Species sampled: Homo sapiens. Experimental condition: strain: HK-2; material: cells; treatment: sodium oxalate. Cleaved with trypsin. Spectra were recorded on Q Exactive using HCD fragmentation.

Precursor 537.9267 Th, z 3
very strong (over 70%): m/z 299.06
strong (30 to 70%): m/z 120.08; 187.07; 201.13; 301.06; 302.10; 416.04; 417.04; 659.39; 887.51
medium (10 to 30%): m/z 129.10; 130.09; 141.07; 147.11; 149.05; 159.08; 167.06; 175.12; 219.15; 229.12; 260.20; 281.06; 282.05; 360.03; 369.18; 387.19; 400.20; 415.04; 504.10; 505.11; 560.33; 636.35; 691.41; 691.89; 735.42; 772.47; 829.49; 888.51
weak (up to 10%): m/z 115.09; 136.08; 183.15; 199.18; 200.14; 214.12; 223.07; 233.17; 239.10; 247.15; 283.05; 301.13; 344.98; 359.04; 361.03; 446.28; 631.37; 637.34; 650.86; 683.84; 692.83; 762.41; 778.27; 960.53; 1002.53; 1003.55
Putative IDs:
1) SDEC[Carbamidomethyl]TNAVVNFLSR [0.55]
Fragment matches: 175.12 (y1), 636.35 (y5), 735.42 (y6), 778.27 (b7), 887.51 (y8-H2O), 888.51 (y8-NH3), 1002.53 (y9-NH3), 120.08 (immonium F)